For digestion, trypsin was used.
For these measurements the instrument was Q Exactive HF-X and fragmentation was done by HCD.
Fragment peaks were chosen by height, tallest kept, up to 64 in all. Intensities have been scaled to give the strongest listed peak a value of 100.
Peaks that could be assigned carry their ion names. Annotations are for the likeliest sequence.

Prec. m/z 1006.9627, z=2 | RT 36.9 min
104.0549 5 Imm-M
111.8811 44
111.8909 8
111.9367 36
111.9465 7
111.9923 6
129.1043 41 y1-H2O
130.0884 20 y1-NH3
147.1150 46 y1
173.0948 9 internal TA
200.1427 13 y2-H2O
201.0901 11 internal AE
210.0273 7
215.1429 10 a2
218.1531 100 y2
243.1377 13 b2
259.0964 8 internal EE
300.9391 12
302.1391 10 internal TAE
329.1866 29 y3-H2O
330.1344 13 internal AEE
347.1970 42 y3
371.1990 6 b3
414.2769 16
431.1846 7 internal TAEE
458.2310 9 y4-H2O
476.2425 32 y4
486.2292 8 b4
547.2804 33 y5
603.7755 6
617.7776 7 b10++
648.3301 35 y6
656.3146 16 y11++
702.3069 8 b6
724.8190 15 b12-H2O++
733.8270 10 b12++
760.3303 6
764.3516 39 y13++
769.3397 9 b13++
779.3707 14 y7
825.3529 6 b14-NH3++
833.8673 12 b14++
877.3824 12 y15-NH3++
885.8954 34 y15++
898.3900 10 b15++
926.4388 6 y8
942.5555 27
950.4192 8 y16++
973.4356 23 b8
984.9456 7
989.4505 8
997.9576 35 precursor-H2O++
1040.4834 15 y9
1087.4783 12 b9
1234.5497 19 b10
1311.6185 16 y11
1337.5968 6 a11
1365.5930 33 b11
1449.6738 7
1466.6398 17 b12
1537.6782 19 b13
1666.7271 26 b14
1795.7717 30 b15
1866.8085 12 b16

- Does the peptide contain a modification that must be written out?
  The answer is no.

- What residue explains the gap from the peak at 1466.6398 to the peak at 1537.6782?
  The difference is 71.0384, which corresponds to alanine (A), residue mass 71.0371.

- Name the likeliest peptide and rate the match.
  IEQDTDRDNFMTAEEAK (99%)

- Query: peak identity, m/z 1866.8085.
  m/z 1866.8085, ion b16, the first 16 residues (IEQDTDRDNFMTAEEA), charge 1+.

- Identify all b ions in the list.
  b2, b3, b4, b6, b8, b9, b10, b11, b12, b13, b14, b15 and b16.

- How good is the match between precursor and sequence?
  A theoretical m/z of 1006.9469 puts the error at +15.7 ppm.